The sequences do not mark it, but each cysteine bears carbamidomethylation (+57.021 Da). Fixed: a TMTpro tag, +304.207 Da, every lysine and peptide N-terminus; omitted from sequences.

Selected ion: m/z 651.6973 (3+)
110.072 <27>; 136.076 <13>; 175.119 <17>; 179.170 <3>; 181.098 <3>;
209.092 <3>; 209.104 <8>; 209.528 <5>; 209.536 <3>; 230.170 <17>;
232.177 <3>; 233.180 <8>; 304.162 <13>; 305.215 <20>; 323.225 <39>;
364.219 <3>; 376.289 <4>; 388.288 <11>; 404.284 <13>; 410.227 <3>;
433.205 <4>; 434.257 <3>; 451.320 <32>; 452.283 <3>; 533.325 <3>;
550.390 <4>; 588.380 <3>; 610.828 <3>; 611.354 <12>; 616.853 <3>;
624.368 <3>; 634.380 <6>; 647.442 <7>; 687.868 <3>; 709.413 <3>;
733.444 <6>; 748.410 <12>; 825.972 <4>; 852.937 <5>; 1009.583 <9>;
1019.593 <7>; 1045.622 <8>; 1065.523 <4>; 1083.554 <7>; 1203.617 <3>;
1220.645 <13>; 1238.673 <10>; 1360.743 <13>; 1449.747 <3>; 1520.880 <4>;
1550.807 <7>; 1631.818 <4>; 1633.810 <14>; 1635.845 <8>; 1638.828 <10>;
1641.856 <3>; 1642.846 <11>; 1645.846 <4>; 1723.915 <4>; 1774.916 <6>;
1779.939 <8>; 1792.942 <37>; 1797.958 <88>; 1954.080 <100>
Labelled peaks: y(1) +R at 175.119, y(2) +E at 304.162, y(3) +E at 433.205, y(7) at 1220.645, y(7) 2+ at 610.828, b(1) +V at 404.284, b(2) +E at 533.325, b(4) +SL at 733.444, b(8) at 1520.880, y(7)-NH3 at 1203.617, a(1) at 376.289, intact tag at 305.215
Candidates: {"VESLPEKEEER": "90%"}
Mods: only the fixed ones | Chemical formula: C72[13C]14H143N17[15N]4O29 | Theoretical neutral mass: 1952.0712 Da | Precursor error: -0.6 ppm | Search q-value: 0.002 | Protein match: Protein phosphatase 1 regulatory subunit 37 (PPP1R37, A0A9F2N5S1) | Precursor neutral mass: 1952.070 Da | Order taken from the database: S3-L4, P5-E8

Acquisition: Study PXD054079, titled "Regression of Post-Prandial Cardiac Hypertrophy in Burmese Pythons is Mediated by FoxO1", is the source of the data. The analysed material came from Python bivittatus. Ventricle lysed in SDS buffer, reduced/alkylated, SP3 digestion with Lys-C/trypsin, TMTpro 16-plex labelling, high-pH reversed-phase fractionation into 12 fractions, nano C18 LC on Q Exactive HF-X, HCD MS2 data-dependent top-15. Conditions of this sample: material: heart ventricle tissue; mixed: pooled feeding timepoints (TMT multiplex). The peptides come from proteins digested with trypsin. Which instrument? Q Exactive HF-X. Fragment m/z values are singly charged equivalents where a charge could be assigned, and as recorded otherwise.